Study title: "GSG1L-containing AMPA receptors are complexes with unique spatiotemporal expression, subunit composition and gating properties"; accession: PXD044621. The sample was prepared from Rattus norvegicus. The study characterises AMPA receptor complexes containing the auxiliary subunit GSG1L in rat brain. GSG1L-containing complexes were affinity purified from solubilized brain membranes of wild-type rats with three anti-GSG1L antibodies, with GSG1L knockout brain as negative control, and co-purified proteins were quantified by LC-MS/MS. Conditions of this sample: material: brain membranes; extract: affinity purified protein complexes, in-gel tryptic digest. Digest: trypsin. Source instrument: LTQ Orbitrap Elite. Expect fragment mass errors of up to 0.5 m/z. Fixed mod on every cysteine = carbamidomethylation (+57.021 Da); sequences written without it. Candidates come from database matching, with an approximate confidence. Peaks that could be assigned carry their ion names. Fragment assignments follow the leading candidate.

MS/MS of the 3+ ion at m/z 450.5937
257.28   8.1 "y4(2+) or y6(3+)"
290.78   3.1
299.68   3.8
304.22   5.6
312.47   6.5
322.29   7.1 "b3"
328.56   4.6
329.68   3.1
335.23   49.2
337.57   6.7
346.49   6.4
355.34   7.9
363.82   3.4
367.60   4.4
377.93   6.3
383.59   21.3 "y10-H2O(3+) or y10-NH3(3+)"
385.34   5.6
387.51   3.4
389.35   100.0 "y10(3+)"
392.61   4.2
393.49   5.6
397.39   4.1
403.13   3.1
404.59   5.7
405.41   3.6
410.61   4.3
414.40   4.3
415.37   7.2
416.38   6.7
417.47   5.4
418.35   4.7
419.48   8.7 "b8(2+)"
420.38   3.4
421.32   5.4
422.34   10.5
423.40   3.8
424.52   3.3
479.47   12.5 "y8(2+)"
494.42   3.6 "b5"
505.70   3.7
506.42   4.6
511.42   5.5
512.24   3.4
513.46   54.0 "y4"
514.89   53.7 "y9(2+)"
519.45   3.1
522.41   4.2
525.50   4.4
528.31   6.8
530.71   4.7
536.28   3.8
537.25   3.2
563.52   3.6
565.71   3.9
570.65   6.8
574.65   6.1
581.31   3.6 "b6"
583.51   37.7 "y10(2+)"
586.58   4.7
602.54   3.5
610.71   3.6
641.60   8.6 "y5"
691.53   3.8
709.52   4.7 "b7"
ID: ALHATSQQPLRK (prob. 99%)
Mods: none; Explained intensity: 53%; Protein: Septin-8 (Septin8, B0BNF1); Protein positions: 412-423; Protein's organism: Rattus norvegicus; Measured neutral mass: 1348.759 Da; Cleavage: one end was not made by the enzyme